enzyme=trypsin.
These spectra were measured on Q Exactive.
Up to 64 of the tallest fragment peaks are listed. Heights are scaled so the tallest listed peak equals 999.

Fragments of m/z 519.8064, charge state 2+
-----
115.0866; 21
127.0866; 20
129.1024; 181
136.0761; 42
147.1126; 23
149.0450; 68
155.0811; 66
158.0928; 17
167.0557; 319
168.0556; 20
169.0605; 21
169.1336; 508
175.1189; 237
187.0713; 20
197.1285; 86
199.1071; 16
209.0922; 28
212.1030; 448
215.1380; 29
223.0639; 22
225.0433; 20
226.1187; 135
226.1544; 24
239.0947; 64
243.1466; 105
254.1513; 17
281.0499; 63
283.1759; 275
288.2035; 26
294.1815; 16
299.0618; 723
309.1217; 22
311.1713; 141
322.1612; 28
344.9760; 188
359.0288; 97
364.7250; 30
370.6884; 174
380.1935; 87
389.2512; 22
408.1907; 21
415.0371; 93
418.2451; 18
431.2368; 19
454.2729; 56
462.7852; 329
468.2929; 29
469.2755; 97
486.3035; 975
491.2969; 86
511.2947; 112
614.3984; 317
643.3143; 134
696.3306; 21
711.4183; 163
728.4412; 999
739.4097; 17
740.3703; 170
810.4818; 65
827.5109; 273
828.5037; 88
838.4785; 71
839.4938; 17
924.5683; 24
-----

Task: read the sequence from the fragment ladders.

The precursor has m/z 519.8064 and charge 2+, which gives a neutral mass of 1037.598 Da.

y ladder, starting at 19.018 for water plus a proton, read from the C-terminus:
y1 175.1189: +156.1011 = R
y2 288.2035: +113.0846 = L/I
y3 389.2512: +101.0477 = T
y4 486.3035: +97.0523 = P
y5 614.3984: +128.0949 = K
y6 728.4412: +114.0428 = N
y7 827.5109: +99.0697 = V
y8 924.5683: +97.0574 = P
From the final y ion to the full peptide (MH+): 114.04 = a gap consistent with N, or G + G

b ions in order from the N-terminus, measured from a proton (1.007):
b? 212.1030: +211.0957 = possibly N + P (order not shown)
b? 311.1713: +99.0683 = V

Reading, N- to C-terminus: [114.04]PVNKPTLR (unresolved stretches are given as masses). Each L may be isoleucine.

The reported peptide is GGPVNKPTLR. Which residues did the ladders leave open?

Gap 114.04 -> GG (114.043)
Whole peptide: calculated 1037.598 Da, measured 1037.598.

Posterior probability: 0.99
Fragment assignments: 127.0866 int GP-CO, 155.0811 int GP, 158.0928 y1-NH3, 169.1336 int PV-CO, 175.1189 y1, 197.1285 int PV, 199.1071 int PT, 212.1030 b3, 215.1380 int TL, 226.1544 int KP, 243.1466 int NK, 254.1513 int GPV, 283.1759 a4, 288.2035 y2, 311.1713 b4, 364.7250 y6^2, 389.2512 y3, 408.1907 b5-NH3, 454.2729 y8-NH3^2, 462.7852 y8^2, 468.2929 y4-H2O, 469.2755 y4-NH3, 486.3035 y4, 491.2969 y9^2, 511.2947 prec-NH3^2, 614.3984 y5, 711.4183 y6-NH3, 728.4412 y6, 810.4818 y7-NH3, 827.5109 y7, 924.5683 y8